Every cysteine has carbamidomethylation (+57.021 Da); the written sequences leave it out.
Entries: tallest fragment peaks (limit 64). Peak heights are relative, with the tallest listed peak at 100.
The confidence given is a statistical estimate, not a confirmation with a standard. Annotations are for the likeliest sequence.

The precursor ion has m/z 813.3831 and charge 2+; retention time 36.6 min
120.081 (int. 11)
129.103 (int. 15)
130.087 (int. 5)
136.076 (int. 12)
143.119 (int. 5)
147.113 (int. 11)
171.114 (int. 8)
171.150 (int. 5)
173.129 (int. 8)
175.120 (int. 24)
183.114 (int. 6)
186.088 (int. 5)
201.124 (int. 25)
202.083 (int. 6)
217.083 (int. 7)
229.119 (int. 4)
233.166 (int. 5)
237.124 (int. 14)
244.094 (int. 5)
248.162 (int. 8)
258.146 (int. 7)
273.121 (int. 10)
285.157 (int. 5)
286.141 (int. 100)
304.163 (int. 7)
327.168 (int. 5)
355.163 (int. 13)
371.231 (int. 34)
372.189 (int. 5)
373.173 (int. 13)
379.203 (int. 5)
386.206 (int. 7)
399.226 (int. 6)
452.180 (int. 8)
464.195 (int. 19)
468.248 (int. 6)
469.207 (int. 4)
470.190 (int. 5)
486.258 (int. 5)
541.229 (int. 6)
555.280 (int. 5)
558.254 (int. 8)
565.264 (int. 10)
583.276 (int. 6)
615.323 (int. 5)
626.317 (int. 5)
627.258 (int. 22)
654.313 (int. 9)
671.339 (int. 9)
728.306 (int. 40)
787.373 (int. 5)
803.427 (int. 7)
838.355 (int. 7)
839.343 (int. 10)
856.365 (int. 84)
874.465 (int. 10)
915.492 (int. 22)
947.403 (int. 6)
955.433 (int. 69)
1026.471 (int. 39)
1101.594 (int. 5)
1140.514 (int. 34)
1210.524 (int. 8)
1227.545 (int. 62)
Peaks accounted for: {"y1": 175.120, "y2": 304.163, "y3": 464.195, "y4": 627.258, "y5": 728.306, "y6": 856.365, "y7": 955.433, "y8": 1026.471, "y9": 1140.514, "y10": 1227.545, "b2": 171.114, "b3": 286.141, "b4": 399.226, "b5": 486.258, "b7": 671.339, "y6-H2O": 838.355, "y6-NH3": 839.343, "y10-NH3": 1210.524, "b5-H2O": 468.248, "b6-NH3": 583.276, "b7-NH3": 654.313, "a2": 143.119, "a3": 258.146, "a4": 371.231, "internal IS-CO": 173.129, "internal IS-H2O": 183.114, "internal NA": 186.088, "internal IS": 201.124, "internal SN": 202.083, "internal DI": 229.119, "internal SNA": 273.121, "internal NAV": 285.157, "internal SNAV": 372.189, "internal GDIS": 373.173, "internal ISNA": 386.206, "Y immonium": 136.076}
Proposed sequence: IGDISNAVQTYCER [0.99]
Modified residues: only the fixed ones
Chemical formula: C67H108N20O25S
Monoisotopic mass: 1624.7515 Da
Mass error: +0.1 ppm
Matched intensity: 77%
Bonds covered: 12 of 13
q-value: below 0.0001
Neutral mass: 1624.752 Da

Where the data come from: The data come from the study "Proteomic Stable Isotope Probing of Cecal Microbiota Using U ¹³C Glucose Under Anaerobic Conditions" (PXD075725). The peptides come from proteins digested with trypsin. Fragmentation was carried out by HCD, with Orbitrap Fusion Lumos as the instrument.